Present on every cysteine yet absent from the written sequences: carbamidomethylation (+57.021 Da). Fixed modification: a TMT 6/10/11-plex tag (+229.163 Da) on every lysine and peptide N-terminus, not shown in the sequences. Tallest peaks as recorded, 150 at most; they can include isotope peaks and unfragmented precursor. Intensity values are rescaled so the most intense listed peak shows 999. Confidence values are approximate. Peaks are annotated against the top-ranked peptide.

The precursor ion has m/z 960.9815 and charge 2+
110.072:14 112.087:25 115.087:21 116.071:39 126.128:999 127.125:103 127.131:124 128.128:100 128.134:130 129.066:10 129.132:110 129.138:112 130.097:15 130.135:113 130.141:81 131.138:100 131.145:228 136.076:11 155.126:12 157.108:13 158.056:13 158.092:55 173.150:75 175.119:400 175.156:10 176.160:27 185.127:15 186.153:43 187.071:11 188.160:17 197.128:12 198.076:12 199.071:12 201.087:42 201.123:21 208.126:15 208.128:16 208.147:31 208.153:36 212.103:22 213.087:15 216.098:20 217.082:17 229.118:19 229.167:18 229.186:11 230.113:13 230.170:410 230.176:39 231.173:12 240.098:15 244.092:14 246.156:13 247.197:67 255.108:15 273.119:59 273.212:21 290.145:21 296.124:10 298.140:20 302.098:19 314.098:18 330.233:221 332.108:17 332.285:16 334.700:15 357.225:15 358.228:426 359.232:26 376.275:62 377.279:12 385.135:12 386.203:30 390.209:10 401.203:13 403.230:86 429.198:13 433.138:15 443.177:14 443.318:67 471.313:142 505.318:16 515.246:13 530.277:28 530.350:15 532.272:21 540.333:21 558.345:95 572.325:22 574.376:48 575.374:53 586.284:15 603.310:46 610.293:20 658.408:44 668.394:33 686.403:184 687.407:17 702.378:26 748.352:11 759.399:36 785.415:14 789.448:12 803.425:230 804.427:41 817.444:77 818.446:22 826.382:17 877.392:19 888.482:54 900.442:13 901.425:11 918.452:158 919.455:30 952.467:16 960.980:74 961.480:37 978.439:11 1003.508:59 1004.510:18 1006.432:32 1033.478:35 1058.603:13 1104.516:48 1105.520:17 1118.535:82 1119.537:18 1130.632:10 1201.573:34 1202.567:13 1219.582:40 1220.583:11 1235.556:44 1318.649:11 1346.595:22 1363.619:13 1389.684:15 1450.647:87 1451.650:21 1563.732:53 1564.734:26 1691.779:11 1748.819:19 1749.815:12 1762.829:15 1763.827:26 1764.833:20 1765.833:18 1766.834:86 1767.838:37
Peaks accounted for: 175.119 -> y1 +R, 290.145 -> y2 +D, 403.230 -> y3 +L, 532.272 -> y4 +E, 603.310 -> y5 +A, 702.378 -> y6 +V, 803.425 -> y7 +T, 918.452 -> y8 +D, 1033.478 -> y9 +D, 1104.516 -> y10 +A, 1235.556 -> y11 +M, 1363.619 -> y12 +Q, 1450.647 -> y13 +S, 1563.732 -> y14 +I, 358.228 -> b1 +Q, 471.313 -> b2 +I, 558.345 -> b3 +S, 686.403 -> b4 +Q, 817.444 -> b5 +M, 888.482 -> b6 +A, 1003.508 -> b7 +D, 1118.535 -> b8 +D, 1219.582 -> b9 +T, 1318.649 -> b10 +V, 1389.684 -> b11 +A, 157.108 -> y1-H2O, 158.092 -> y1-NH3, 273.119 -> y2-NH3, 386.203 -> y3-NH3, 515.246 -> y4-NH3, 586.284 -> y5-NH3, 785.415 -> y7-H2O, 900.442 -> y8-H2O, 901.425 -> y8-NH3, 1346.595 -> y12-NH3, 540.333 -> b3-H2O, 668.394 -> b4-H2O, 1201.573 -> b9-H2O, 330.233 -> a1, 443.318 -> a2, 530.350 -> a3, 658.408 -> a4, 789.448 -> a5, 952.467 -> p-NH3^2+, 960.980 -> p^2+, 187.071 -> internal AD, 199.071 -> internal DT-H2O, 201.087 -> internal AE, 201.123 -> internal IS, 216.098 -> internal SQ, 217.082 -> internal DT, 229.118 -> internal LD, 302.098 -> internal ADD, 314.098 -> internal DDT-H2O, 332.108 -> internal DDT, 401.203 -> internal TVAE, 429.198 -> internal AELD, 433.138 -> internal MADD, 112.087 -> Imm-R-NH3, 230.170 -> tag ion, 126.128 -> reporter ion, 127.125 -> reporter ion, 127.131 -> reporter ion, 128.128 -> reporter ion, 128.134 -> reporter ion, 129.132 -> reporter ion, 129.138 -> reporter ion, 130.135 -> reporter ion, 130.141 -> reporter ion, 131.138 -> reporter ion, 131.145 -> reporter ion, 231.173 -> tag ion iso1, 359.232 -> b1 iso1, 687.407 -> b4 iso1, 804.427 -> y7 iso1, 818.446 -> b5 iso1, 919.455 -> y8 iso1, 961.480 -> p^2+ iso1, 1004.510 -> b7 iso1, 1105.520 -> y10 iso1, 1119.537 -> b8 iso1, 1202.567 -> b9-H2O iso1, 1220.583 -> b9 iso1, 1451.650 -> y13 iso1, 1564.734 -> y14 iso1
Putative IDs:
1) QISQMADDTVAELDR [secure]
Modifications: only the fixed ones | Calculated mass: 1919.9461 Da | Explained intensity: 81% | Cleavages seen: 14 of 14 | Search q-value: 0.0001 | From protein: Ribosome-recycling factor, mitochondrial (MRRF, Q96E11) | Location: 237-251 | Taxon: Homo sapiens | Neutral mass: 1919.948 Da | Order not shown by the fragments: none

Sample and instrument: In terms of species, the sample is from Homo sapiens. Experimental condition: run type: fraction series; material: cells; fraction: 1. Enzymatic digestion was performed using trypsin. How were the spectra acquired? On Q Exactive HF, using HCD.